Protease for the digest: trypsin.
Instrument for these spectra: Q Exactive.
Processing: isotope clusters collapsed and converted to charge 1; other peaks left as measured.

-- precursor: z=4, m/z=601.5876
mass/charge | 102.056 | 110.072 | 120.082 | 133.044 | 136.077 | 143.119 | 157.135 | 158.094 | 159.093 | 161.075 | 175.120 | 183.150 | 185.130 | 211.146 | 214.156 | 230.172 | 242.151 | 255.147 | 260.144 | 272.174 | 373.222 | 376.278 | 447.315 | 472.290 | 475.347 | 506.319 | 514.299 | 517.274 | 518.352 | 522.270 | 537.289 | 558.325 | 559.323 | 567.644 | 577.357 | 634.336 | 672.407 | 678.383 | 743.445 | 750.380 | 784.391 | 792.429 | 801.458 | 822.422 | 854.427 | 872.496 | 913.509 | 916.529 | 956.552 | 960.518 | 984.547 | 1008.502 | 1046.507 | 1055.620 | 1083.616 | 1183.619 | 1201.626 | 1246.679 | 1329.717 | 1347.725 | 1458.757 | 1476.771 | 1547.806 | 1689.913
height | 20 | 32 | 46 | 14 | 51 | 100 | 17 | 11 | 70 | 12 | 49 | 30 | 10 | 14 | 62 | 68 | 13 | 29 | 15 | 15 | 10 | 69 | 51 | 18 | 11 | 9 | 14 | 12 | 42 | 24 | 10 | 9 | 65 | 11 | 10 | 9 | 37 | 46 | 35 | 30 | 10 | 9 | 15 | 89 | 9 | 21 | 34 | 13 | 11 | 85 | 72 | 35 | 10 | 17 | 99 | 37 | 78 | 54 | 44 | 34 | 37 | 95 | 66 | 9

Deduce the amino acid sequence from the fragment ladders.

With a charge of 4+, the precursor at m/z 601.5876 amounts to 2402.321 Da as a neutral molecule.

y ladder as read from the C-terminus, with water plus a proton (19.018) as the base:
y1 175.120: +156.102 = R
y2 272.174: +97.054 = P
y3 373.222: +101.048 = T
y4 472.290: +99.068 = V
y5 559.323: +87.033 = S
y6 672.407: +113.084 = L/I
y7 743.445: +71.038 = A
Difference between MH+ and the last y ion: 1659.88 = an unassigned stretch

b ions in order from the N-terminus, measured from a proton (1.007):
b? 558.325: +557.318 = an unassigned stretch
b? 913.509: +355.184 = an unassigned stretch
b? 984.547: +71.038 = A
b? 1083.616: +99.069 = V
b? 1246.679: +163.063 = Y
b? 1347.725: +101.046 = T
b? 1476.771: +129.046 = E
b? 1547.806: +71.035 = A

The complement of y 743.445 lies 113.08 from b 1547.806: L/I

Together the steps give {557.318}{355.184}AVYTEALALSVTPR, with each open stretch written as its mass. L stands for leucine or isoleucine, which have the same mass.

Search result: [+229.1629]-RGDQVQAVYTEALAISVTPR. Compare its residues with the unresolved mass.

557.318: [+229.1629]-RGD, 557.312 by calculation
355.184: QVQ, 355.186 by calculation
Calculated mass 2402.312 Da; observed 2402.321 Da.

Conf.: secure
Peak identities: 102.056 = immonium E, 136.077 = immonium Y, 157.135 = AL-28 internal, 158.094 = y1-17, 175.120 = y1, 185.130 = AL internal, 230.172 = intact tag, 255.147 = y2-17, 272.174 = y2, 373.222 = y3, 472.290 = y4, 558.325 = b3, 559.323 = y5, 672.407 = y6, 743.445 = y7, 913.509 = b6, 956.552 = a7, 984.547 = b7, 1055.620 = a8, 1083.616 = b8, 1246.679 = b9, 1329.717 = b10-18, 1347.725 = b10, 1458.757 = b11-18, 1476.771 = b11, 1547.806 = b12